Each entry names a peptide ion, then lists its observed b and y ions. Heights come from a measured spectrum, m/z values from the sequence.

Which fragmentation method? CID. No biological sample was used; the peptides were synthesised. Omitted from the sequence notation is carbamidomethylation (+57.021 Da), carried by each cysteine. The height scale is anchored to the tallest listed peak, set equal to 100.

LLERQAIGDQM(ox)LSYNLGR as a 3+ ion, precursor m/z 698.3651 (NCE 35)
227.175 4 b2
230.137 1 y4^2
232.140 12 y2
345.224 9 y3
355.185 2 y6^2
356.211 5 b6^2
356.218 5 b3
411.727 4 y7^2
412.753 6 b7^2
441.264 4 b8^2
459.267 28 y4
485.245 11 y8^2
498.777 9 b9^2
512.319 7 b4
549.274 19 y9^2
562.807 16 b10^2
606.788 15 y10^2
622.331 55 y5
635.298 39 y11^2
636.324 100 b11^2
640.378 9 b5
709.363 83 y6
711.415 28 b6
727.359 25 y13^2
736.382 33 b13^2
791.388 3 y14^2
817.914 8 b14^2
822.447 53 y7
824.499 66 b7
869.439 8 y15^2
874.935 8 b15^2
881.520 19 b8
931.477 30 b16^2
933.960 13 y16^2
959.988 4 b17^2
969.482 21 y8
990.502 4 y17^2
996.547 17 b9
1097.541 8 y9
1124.606 7 b10
1212.568 2 y10
1269.589 7 y11
1271.641 3 b11
1384.725 1 b12
1453.710 1 y13
1471.757 1 b13

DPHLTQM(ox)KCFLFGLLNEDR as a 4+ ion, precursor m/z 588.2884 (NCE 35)
175.119 1 y1
210.098 1 y3^2
213.087 1 b2
232.119 1 b4^2
267.119 5 y4^2
282.642 1 b5^2
290.146 4 y2
323.661 12 y5^2
346.672 1 b6^2
350.146 1 b3
380.203 4 y6^2
408.714 8 y7^2
419.188 12 y3
420.189 3 b7^2
425.527 1 b10^3
482.248 9 y8^2
484.237 2 b8^2
504.594 3 y12^3
531.251 26 b13^3
533.231 93 y4
538.790 5 y9^2
553.606 4 y13^3
564.252 6 b9^2
564.278 6 b5
568.946 59 b14^3
596.292 1 y14^3
612.325 2 y10^2
637.786 5 b10^2
646.315 36 y5
667.669 1 y16^3
687.669 10 b17^3
692.336 4 b6
692.340 4 y11^2
694.328 22 b11^2
713.356 6 y17^3
726.012 5 b18^3
756.387 3 y12^2
759.400 9 y6
767.863 16 b12^2
796.373 100 b13^2
816.421 10 y7
829.905 1 y13^2
839.372 5 b7
893.934 1 y14^2
909.458 11 b15^2
944.458 1 y15^2
963.489 3 y8
967.467 1 b8
1031.000 1 b17^2
1069.530 1 y17^2
1088.514 1 b18^2
1127.497 1 b9
1223.642 1 y10

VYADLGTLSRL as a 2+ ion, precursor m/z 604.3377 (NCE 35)
263.139 29 b2
288.203 15 y2
295.187 1 y5^2
334.176 5 b3
375.235 38 y3
449.203 20 b4
473.272 28 y9^2
488.319 19 y4
538.790 100 b10^2
562.287 48 b5
589.367 36 y5
619.309 13 b6
646.388 78 y6
720.356 6 b7
759.472 19 y7
833.440 18 b8
874.499 15 y8
920.472 7 b9
945.536 61 y9
1076.573 5 b10
1108.600 4 y10

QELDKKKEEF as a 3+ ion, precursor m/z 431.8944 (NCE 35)
166.086 3 y1
258.108 1 b2
295.129 1 y2
340.684 2 y5^2
371.193 1 b3
371.708 1 b6^2
404.732 100 y6^2
424.171 1 y3
435.756 1 b7^2
462.245 2 y7^2
486.219 7 b4
500.277 1 b8^2
518.787 5 y8^2
552.266 1 y4
564.798 7 b9^2
583.309 1 y9^2
614.314 1 b5
680.361 1 y5
742.409 1 b6
808.456 1 y6

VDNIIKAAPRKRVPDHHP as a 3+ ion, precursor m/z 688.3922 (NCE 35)
215.103 1 b2
253.111 2 y4^2
253.130 2 y2
329.146 2 b3
342.208 1 b6^2
390.188 11 y3
413.245 1 b8^2
429.222 1 y7^2
442.230 2 b4
461.771 1 b9^2
505.215 1 y4
539.822 1 b10^2
555.314 2 b5
571.320 1 y9^2
602.268 1 y5
619.847 2 y10^2
655.365 7 y11^2
683.409 1 b6
701.337 1 y6
731.454 4 b13^2
754.931 11 y13^2
811.474 17 y14^2
825.483 1 b8
837.494 100 b15^2
857.438 1 y7
868.016 6 y15^2
906.024 16 b16^2
922.536 1 b9
925.037 4 y16^2
974.553 16 b17^2
982.550 1 y17^2
985.533 2 y8
1078.637 1 b10
1673.981 1 b15

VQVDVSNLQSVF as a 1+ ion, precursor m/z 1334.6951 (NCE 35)
442.230 2 b4
480.245 2 y4
541.298 3 b5
593.329 4 y5
628.330 6 b6
707.372 6 y6
742.373 4 b7
794.404 3 y7
855.457 27 b8
893.473 3 y8
983.516 24 b9
1008.500 2 y9
1070.548 21 b10
1107.568 4 y10
1169.616 100 b11
1235.627 1 y11

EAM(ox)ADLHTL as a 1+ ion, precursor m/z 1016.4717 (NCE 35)
348.122 1 b3
370.208 24 y3
419.159 2 b4
483.293 14 y4
534.186 2 b5
598.320 8 y5
647.271 10 b6
669.357 9 y6
784.329 98 b7
816.392 8 y7
885.377 100 b8
887.429 11 y8

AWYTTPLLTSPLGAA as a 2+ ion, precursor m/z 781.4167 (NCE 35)
258.124 2 b2
421.187 8 b3
428.250 10 y5
515.282 54 y6
522.235 15 b4
616.330 70 y7
623.282 51 b5
720.335 7 b6
729.414 63 y8
833.419 27 b7
842.498 2 y9
939.551 100 y10
946.503 59 b8
1040.599 19 y11
1047.551 68 b9
1134.583 4 b10
1141.646 11 y12
1231.636 3 b11
1304.710 1 y13
1344.720 6 b12
1401.741 2 b13
1472.778 1 b14